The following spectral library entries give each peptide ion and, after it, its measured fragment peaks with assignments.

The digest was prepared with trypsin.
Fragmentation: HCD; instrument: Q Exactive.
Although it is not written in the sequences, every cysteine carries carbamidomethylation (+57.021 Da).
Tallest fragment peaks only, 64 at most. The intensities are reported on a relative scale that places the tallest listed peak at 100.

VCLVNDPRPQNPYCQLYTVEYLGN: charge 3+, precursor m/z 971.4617
117.103,10
133.061,59 = y(1)
136.076,100 = Imm-Y
159.092,11
173.056,45 = y(2)-NH3
173.129,10 = int TV-CO
190.082,56 = y(2)
201.124,19 = int TV
229.119,11 = int VE
241.134,10
244.166,23
247.109,11 = int YT-H2O
249.160,20 = int LY-CO
258.161,37
260.106,49 = b(2)
265.119,11 = int YT
277.155,19 = int LY
282.182,13
286.156,20
293.114,15 = int EY
303.167,39 = y(3)
330.167,17 = int TVE
334.178,9 = int YLG
373.191,46 = b(3)
461.235,13
466.231,19 = y(4)
472.261,16 = b(4)
493.230,14 = int YTVE
593.317,17 = int PRPQN
647.325,10 = b(11)++
701.329,27 = b(6)
751.365,9
777.385,13 = b(13)++
857.397,10 = b(14)++
874.426,12
921.432,33 = b(15)++
940.449,10 = y(8)-H2O
954.482,16 = b(8)
955.473,11
962.475,13
964.466,10
977.969,34 = b(16)++
1054.473,14
1055.477,20
1059.498,16 = b(17)++
1101.020,20 = b(18)-H2O++
1110.530,9
1141.524,10
1144.075,15
1144.572,26
1145.057,11
1167.551,17
1168.558,30
1254.605,12
1258.635,11
1281.641,12
1293.633,20 = b(11)
1382.703,21
1383.689,26
1454.713,12
1554.771,11
1555.778,13
1655.824,12
1656.819,24
P(correct): 99%